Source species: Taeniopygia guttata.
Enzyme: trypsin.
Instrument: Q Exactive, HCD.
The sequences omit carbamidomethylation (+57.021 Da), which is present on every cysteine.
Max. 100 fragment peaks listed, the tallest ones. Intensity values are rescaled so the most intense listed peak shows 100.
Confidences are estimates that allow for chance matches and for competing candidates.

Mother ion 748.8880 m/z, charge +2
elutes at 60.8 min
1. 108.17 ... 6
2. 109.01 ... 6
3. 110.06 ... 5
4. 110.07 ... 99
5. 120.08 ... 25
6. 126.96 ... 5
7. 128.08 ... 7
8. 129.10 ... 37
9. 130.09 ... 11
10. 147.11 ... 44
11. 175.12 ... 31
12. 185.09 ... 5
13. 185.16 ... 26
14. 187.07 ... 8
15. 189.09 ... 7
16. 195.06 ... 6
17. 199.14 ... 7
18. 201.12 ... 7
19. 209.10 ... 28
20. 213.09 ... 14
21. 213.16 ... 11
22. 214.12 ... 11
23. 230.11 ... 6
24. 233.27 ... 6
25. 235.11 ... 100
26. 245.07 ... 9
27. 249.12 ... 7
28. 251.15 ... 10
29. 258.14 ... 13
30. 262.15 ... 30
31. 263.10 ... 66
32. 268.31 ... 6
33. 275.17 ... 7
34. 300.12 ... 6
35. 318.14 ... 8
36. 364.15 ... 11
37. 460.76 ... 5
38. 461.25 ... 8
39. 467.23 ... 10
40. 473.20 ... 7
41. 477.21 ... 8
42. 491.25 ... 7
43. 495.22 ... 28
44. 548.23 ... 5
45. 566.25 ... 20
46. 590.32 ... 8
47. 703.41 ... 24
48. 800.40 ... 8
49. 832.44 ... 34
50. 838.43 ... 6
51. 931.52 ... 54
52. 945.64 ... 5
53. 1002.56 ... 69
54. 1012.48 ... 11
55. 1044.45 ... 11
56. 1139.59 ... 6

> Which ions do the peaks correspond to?
110.07 (H immonium); 175.12 (y1); 214.12 (internal VGG); 245.07 (b2); 467.23 (a4); 477.21 (b4-H2O); 491.25 (y5); 495.22 (b4); 566.25 (b5); 590.32 (y6); 703.41 (y7); 832.44 (y8); 931.52 (y9); 1002.56 (y10)

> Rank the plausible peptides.
1) EDIHAVEIVGGTTR [99%]

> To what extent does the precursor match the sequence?
The calculated value is m/z 748.8888, and the resulting error is -1.1 ppm.

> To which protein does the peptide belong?
Heat shock 70 kDa protein 4 (HSPA4, H0YPI8), residues 333 to 346.

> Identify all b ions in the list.
b2, b4 and b5.

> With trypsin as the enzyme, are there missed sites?
No missed sites.